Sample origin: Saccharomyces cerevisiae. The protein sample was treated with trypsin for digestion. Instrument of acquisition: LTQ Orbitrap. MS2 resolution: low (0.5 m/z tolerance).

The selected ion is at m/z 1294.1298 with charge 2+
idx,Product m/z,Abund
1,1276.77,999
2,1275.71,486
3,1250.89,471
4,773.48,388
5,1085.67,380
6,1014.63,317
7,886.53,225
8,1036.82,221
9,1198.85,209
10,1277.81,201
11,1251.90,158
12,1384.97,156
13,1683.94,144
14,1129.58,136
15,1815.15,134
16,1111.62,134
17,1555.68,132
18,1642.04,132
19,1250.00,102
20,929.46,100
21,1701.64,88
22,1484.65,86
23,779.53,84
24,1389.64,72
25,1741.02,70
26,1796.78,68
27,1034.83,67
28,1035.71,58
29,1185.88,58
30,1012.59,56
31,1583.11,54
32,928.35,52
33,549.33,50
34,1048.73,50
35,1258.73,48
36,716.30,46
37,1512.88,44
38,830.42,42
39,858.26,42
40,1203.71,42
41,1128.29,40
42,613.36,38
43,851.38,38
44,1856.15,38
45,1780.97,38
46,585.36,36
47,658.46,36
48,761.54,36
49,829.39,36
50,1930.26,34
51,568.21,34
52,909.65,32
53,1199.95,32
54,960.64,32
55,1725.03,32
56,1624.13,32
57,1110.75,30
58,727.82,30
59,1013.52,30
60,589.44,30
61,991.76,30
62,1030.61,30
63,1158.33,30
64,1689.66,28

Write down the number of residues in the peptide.
Length: 23 residues.

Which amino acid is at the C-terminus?
Lysine, symbol K.

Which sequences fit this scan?
  ATVDDETDVEQWLAQIDQNIGVK (0.99)

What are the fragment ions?
613.36 (b6-H2O) | 658.46 (y6) | 773.48 (y7) | 829.39 (b8-H2O) | 830.42 (b8-NH3) | 886.53 (y8) | 929.46 (b9-NH3) | 1014.63 (y9) | 1085.67 (y10) | 1198.85 (y11) | 1199.95 (y11 iso1) | 1203.71 (b11) | 1258.73 (y22++) | 1384.97 (y12) | 1389.64 (b12) | 1484.65 (b13-H2O) | 1512.88 (y13) | 1555.68 (b14-H2O) | 1642.04 (y14) | 1683.94 (b15-H2O) | 1701.64 (b15) | 1741.02 (y15) | 1856.15 (y16)

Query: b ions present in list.
b11, b12 and b15.

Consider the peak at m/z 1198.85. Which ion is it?
The signal at m/z 1198.85 corresponds to y11, namely the last 11 residues (LAQIDQNIGVK), charge 1+.

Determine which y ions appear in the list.
y6, y7, y8, y9, y10, y11, y12, y13, y14, y15, y16 and y22.